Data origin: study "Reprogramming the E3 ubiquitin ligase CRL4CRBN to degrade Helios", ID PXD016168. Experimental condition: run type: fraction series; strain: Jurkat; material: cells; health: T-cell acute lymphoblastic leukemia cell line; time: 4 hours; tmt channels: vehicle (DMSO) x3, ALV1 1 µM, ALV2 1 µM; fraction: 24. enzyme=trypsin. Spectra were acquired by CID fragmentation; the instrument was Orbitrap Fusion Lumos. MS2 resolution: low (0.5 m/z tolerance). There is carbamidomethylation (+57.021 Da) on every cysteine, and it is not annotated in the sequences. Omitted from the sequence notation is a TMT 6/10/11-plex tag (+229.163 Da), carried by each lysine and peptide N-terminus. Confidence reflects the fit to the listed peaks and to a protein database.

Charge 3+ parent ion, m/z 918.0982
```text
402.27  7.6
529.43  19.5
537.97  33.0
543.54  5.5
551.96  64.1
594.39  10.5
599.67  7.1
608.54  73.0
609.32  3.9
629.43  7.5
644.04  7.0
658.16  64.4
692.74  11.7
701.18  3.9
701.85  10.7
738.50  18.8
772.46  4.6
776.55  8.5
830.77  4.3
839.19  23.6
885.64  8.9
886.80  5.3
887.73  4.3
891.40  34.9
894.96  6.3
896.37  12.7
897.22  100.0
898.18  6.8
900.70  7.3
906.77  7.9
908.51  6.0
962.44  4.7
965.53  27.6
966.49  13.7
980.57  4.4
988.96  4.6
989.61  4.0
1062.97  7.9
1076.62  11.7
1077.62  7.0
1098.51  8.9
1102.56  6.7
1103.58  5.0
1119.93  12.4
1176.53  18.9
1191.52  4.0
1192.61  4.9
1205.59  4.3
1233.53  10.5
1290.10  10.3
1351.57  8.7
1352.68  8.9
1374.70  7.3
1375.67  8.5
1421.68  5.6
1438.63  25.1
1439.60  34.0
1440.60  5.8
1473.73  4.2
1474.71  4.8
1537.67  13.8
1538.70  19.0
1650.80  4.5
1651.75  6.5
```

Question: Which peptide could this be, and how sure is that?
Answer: NGETYNGHLVSCDNWM(+15.99)NINLR
Chance of being right: 99%
Could also be: none found

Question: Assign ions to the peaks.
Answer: 402.27 y3 | 551.96 b8 2+ | 608.54 b9 2+ | 629.43 y5 | 658.16 b10 2+ | 692.74 b11-H2O 2+ or b11-NH3 2+ | 701.85 b11 2+ | 772.46 b12-H2O 2+ | 776.55 y6 | 839.19 b13 2+ | 885.64 y14-H2O 2+ | 891.40 b6-NH3 | 896.37 b14 2+ | 908.51 b6 | 962.44 y7 | 965.53 b7 | 966.49 b7 iso1 | 988.96 b15 2+ | 1076.62 y8 | 1077.62 y8 iso1 | 1102.56 b8 | 1103.58 b8 iso1 | 1119.93 b17 2+ | 1191.52 y9 | 1233.53 b19 2+ | 1351.57 y10 | 1352.68 y10 iso1 | 1421.68 y11-NH3 | 1438.63 y11 | 1537.67 y12 | 1650.80 y13

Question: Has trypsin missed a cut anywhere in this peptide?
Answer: None were missed.

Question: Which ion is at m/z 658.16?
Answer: m/z 658.16 is labelled b10 2+, which refers to the first 10 residues (NGETYNGHLV), charge 2+.

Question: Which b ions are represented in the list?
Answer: b6, b7, b8, b9, b10, b11, b13, b14, b15, b17 and b19.